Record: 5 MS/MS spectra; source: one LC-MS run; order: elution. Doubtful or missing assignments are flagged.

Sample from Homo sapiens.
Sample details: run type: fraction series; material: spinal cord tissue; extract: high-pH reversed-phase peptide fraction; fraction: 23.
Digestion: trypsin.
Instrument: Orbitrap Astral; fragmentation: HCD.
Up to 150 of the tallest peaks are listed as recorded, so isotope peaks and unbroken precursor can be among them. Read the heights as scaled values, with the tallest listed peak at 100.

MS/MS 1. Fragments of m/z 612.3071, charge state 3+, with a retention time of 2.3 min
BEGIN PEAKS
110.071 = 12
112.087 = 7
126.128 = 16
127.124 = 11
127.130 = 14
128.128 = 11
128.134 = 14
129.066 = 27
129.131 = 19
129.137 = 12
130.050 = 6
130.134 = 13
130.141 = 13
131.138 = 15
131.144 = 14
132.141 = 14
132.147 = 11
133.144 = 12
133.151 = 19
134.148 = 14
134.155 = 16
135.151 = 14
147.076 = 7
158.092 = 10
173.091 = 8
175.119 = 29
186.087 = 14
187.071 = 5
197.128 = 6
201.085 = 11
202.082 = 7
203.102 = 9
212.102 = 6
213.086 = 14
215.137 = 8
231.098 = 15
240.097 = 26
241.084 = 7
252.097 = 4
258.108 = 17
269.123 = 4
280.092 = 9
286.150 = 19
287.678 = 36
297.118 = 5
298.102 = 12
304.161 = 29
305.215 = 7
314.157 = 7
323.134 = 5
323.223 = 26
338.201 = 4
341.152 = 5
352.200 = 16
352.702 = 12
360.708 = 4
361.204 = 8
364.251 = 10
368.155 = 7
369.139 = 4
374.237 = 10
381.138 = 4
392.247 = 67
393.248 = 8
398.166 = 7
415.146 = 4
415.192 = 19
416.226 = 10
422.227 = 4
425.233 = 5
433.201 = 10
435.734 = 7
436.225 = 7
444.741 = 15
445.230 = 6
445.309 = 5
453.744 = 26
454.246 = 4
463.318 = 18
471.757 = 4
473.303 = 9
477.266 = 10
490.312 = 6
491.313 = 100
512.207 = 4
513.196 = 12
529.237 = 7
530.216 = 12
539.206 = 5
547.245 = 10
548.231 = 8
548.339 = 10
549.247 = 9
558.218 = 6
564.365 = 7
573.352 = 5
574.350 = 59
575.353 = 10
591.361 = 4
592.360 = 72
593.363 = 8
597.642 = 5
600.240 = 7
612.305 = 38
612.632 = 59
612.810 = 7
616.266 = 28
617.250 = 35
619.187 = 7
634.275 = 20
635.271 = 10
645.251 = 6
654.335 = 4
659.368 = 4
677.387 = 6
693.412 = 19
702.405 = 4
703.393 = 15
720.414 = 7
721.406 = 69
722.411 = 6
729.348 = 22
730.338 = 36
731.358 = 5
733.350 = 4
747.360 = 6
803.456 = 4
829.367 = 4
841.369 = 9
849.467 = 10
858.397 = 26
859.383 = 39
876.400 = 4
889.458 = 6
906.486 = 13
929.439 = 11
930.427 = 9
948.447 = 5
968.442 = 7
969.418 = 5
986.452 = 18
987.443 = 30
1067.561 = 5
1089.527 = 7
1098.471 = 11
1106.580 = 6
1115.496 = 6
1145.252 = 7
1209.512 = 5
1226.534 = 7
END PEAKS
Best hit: not identified
Neutral mass: 1833.899 Da

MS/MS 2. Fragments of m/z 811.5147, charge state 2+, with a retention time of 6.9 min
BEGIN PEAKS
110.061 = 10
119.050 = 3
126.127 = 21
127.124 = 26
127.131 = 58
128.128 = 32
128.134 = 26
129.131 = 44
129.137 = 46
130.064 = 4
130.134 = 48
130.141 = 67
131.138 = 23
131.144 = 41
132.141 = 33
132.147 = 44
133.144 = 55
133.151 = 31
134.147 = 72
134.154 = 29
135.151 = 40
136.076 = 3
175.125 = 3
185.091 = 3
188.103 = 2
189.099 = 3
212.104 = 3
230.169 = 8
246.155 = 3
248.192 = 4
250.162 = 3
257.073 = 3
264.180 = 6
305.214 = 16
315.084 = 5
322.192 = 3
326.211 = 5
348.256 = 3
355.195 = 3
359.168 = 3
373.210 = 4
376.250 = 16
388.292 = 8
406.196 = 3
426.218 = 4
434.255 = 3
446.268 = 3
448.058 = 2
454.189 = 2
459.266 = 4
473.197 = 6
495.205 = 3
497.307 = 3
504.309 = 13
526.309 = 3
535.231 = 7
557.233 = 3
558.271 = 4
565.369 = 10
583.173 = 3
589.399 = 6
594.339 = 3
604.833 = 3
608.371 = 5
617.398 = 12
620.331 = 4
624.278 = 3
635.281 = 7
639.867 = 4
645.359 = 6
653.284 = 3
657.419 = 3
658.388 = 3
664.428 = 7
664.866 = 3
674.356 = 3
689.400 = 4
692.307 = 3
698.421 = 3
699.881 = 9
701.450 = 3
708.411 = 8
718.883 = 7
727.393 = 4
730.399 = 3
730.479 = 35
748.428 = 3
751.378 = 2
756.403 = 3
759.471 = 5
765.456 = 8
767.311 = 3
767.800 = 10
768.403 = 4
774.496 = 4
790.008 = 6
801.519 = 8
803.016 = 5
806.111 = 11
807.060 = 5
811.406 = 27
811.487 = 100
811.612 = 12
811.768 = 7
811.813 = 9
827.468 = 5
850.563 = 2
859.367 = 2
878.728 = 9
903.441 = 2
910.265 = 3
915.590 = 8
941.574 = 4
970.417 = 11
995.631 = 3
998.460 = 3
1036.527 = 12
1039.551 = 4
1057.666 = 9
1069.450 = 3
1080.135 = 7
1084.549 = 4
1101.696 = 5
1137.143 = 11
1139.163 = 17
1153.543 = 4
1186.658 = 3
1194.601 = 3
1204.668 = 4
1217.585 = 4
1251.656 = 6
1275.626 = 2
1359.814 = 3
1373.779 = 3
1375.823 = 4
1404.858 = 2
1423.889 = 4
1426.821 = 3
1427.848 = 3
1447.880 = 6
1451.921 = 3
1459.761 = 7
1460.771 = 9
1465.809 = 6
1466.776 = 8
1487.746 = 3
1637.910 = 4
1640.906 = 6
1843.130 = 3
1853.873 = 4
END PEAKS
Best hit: (+304.21)-AQLLARVN(+0.98)K(+304.21)
Estimated confidence: about even
Other possibilities: (+304.21)-AQLLARVNK(+304.21) picked at isotope +1 (less likely)
Either deamidation, or the instrument picked a heavier isotope.
Neutral mass: 1621.015 Da
Identified fragments under the best match: 134.147 reporter ion, 130.141 reporter ion, 127.131 reporter ion, 133.144 reporter ion, 130.134 reporter ion, 129.137 reporter ion, 132.147 reporter ion, 129.131 reporter ion, 131.144 reporter ion, 135.151 reporter ion, 730.479 b4, 132.141 reporter ion, 128.128 reporter ion, 133.151 reporter ion, 134.154 reporter ion, 127.124 reporter ion, 128.134 reporter ion, 131.138 reporter ion, 126.127 reporter ion, 376.250 b1, 305.214 tag ion, 504.309 b2, 617.398 b3, 801.519 b5, 589.399 a3, 803.016 p-NH3^2, 1101.696 y7-NH3, 348.256 a1

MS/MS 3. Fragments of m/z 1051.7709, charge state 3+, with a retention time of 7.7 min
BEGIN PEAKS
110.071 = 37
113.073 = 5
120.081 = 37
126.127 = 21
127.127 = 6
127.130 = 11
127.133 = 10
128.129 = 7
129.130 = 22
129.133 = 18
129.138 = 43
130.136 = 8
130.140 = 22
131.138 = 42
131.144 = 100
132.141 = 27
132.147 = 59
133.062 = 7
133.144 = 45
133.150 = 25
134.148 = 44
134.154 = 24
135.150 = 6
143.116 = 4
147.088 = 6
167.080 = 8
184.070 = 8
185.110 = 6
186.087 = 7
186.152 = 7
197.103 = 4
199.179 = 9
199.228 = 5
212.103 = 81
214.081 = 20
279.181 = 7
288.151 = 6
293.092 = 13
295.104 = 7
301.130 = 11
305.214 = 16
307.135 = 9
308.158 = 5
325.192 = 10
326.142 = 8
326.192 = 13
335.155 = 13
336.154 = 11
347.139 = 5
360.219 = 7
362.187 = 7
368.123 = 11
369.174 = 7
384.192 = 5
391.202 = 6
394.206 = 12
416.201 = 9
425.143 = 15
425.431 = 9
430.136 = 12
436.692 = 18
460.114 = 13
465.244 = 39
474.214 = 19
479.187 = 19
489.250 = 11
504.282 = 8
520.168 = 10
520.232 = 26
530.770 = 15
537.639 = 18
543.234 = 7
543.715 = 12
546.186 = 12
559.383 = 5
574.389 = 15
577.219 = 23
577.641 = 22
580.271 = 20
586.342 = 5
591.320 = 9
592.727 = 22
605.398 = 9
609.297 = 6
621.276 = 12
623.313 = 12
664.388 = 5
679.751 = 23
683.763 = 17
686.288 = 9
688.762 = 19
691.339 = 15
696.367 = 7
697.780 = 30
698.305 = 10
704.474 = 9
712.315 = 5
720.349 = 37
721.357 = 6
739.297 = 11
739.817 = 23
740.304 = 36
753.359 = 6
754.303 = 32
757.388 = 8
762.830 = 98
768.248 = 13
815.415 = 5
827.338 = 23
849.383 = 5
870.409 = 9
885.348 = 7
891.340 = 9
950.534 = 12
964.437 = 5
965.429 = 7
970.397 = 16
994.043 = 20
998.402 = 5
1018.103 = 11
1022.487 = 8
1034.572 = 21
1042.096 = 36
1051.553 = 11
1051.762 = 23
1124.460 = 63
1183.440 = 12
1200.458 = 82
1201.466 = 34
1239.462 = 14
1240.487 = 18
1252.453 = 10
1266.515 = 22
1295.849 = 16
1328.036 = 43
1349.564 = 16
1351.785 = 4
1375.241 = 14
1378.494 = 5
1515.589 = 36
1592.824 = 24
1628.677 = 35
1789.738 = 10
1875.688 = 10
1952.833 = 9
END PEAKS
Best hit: (+304.21)-C(+57.02)DC(+57.02)SGNSDPNLIFEDC(+57.02)DEVTGQC(+57.02)R picked at isotope +1
Estimated confidence: almost certain
Molecular formula: C118[13C]7H195N35[15N]2O50S4 | Cleavages seen: 15 of 23 | Neutral mass: 3152.291 Da (M+1 peak)
Identified fragments: 131.144 reporter ion, 1200.458 b8, 1124.460 y9, 132.147 reporter ion, 133.144 reporter ion, 134.148 reporter ion, 129.138 reporter ion, 131.138 reporter ion, 465.244 b1, 720.349 y6, 120.081 immonium F, 1515.589 y12, 740.304 b3, 1628.677 y13, 1201.466 b8 13C, 132.141 reporter ion, 520.232 y4, 133.150 reporter ion, 134.154 reporter ion, 827.338 b4, 129.130 reporter ion, 130.140 reporter ion, 126.127 reporter ion, 580.271 b2, 129.133 reporter ion, 305.214 tag ion, 1239.462 y10, 335.155 y2, 1183.440 b8-NH3, 621.276 y5, 127.130 reporter ion, 127.133 reporter ion, 1952.833 y16, 416.201 y7-H2O^2, 130.136 reporter ion, 128.129 reporter ion, 135.150 reporter ion, 721.357 y6 13C, 127.127 reporter ion, 849.383 y7, 998.402 b6, 712.315 a3

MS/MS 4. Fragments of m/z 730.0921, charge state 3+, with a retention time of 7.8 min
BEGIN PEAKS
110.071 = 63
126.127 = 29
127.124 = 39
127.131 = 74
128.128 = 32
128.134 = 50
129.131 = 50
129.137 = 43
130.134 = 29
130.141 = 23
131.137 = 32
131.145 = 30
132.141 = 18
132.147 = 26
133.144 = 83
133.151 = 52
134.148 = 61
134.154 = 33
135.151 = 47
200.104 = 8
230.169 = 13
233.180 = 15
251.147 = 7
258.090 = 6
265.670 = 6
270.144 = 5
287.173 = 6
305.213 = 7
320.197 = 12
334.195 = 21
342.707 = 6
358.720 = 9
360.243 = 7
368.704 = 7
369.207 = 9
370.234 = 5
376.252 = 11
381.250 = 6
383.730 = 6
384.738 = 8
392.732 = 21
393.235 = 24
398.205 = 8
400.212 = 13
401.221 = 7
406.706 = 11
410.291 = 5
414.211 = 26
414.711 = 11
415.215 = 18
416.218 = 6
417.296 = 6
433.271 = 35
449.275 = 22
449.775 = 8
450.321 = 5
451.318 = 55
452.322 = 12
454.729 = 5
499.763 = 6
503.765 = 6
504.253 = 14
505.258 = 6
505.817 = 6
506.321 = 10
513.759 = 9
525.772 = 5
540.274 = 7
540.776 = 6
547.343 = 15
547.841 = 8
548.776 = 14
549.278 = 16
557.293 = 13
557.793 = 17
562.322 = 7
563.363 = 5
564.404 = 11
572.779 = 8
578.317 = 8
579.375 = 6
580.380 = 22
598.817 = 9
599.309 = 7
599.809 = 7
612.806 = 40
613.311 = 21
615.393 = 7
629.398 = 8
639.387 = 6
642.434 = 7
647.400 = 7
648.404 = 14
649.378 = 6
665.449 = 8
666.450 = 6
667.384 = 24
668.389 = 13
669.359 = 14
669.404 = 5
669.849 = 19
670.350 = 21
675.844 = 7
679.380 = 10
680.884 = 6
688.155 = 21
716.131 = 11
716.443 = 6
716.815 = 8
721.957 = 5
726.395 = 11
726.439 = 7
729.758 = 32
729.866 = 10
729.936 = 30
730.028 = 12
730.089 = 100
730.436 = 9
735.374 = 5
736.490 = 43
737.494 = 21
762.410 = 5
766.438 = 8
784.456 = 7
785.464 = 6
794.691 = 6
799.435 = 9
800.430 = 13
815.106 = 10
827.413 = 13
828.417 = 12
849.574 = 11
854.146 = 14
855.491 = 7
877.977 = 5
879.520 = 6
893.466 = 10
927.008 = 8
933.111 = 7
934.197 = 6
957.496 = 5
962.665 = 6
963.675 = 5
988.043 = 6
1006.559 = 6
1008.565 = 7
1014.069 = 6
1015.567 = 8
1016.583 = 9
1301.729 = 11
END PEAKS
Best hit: (+304.21)-AGPHC(+57.02)PTAQLIATLK(+304.21) picked at isotope +2
Estimated confidence: almost certain
Molecular formula: C85[13C]14H166N22[15N]4O26S | Cleavages seen: 11 of 14 | Neutral mass: 2187.254 Da (M+2 peak)
Identified fragments: 133.144 reporter ion, 127.131 reporter ion, 110.071 immonium H, 134.148 reporter ion, 451.318 y1, 133.151 reporter ion, 129.131 reporter ion, 128.134 reporter ion, 135.151 reporter ion, 129.137 reporter ion, 736.490 y4, 612.806 b9^2, 127.124 reporter ion, 433.271 b2, 134.154 reporter ion, 128.128 reporter ion, 131.137 reporter ion, 131.145 reporter ion, 130.134 reporter ion, 126.127 reporter ion, 414.211 b5^2, 132.147 reporter ion, 667.384 b4, 130.141 reporter ion, 334.195 b4^2, 737.494 y4 13C, 613.311 b9^2 13C, 415.215 b5^2 13C2, 132.141 reporter ion, 549.278 b8^2 13C, 669.359 b10^2, 504.253 b7-H2O^2, 548.776 b8^2, 827.413 b5, 668.389 b4 13C, 452.322 y1 13C, 828.417 b5 13C, 414.711 b5^2 13C, 564.404 y2, 376.252 b1, 849.574 y5, 665.449 y3, 398.205 PTAQ internal, 305.213 tag ion, 962.665 y6, 639.387 a4, 649.378 b4-H2O, 666.450 y3 13C, 270.144 PTA internal, 963.675 y6 13C

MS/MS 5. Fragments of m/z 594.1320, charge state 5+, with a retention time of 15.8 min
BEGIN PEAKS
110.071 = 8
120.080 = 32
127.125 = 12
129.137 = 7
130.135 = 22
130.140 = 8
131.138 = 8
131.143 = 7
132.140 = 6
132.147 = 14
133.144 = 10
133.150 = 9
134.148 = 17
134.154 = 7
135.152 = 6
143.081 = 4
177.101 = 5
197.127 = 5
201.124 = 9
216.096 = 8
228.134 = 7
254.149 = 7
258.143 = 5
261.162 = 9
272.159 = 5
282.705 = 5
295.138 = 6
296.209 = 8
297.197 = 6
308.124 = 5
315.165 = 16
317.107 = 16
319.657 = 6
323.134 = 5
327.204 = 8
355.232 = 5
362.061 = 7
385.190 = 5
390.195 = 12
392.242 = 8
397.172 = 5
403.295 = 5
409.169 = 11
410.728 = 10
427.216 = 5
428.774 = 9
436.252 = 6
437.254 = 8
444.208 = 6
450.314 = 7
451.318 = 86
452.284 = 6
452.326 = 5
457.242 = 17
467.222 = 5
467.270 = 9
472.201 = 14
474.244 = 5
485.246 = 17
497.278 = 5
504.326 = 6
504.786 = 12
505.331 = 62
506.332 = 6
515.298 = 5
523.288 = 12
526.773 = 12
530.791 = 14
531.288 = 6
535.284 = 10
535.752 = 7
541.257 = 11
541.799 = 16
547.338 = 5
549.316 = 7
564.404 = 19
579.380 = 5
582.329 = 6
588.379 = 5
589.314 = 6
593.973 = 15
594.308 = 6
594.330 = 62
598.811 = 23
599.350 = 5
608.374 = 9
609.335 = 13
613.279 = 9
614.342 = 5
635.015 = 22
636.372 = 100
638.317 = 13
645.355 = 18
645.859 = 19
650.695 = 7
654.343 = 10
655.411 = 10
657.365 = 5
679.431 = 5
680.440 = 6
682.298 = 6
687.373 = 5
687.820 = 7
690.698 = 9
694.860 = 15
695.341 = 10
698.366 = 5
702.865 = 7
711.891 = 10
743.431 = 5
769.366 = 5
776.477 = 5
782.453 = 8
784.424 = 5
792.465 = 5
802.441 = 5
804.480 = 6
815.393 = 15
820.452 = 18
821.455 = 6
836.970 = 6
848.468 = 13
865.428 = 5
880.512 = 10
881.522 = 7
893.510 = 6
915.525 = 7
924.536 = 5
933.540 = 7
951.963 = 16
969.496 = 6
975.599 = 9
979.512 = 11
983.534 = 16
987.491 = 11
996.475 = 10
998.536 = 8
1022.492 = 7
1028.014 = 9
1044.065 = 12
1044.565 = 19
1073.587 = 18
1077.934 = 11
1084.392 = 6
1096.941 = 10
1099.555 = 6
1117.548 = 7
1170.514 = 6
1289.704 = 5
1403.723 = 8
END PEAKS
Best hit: (+304.21)-SLMPSLENLDLSQVAAISNDLK(+304.21)
Estimated confidence: highly likely
Molecular formula: C117[13C]14H222N28[15N]4O42S | Cleavages seen: 10 of 21 | Neutral mass: 2965.624 Da | Peptide ends: one end was not made by the enzyme
Identified fragments: 636.372 b3, 451.318 y1, 505.331 b2, 130.135 reporter ion, 1044.565 b7-H2O, 564.404 y2, 820.452 b5, 134.148 reporter ion, 317.107 SND internal, 315.165 SQV internal, 132.147 reporter ion, 472.201 ENLD internal, 127.125 reporter ion, 880.512 y5, 654.343 PSLENL internal, 133.144 reporter ion, 133.150 reporter ion, 975.599 y6-H2O, 608.374 a3, 131.138 reporter ion, 130.140 reporter ion, 392.242 b1, 129.137 reporter ion, 915.525 b6-H2O, 254.149 AIS-H2O internal, 131.143 reporter ion, 933.540 b6, 134.154 reporter ion, 881.522 y5 13C, 135.152 reporter ion, 444.208 SLEN internal, 821.455 b5 13C, 132.140 reporter ion, 506.332 b2 13C, 427.216 PSLE internal, 355.232 VAAI internal, 272.159 AIS internal, 1289.704 b9, 452.326 y1 13C, 792.465 a5, 282.705 y2^2, 679.431 y3, 802.441 b5-H2O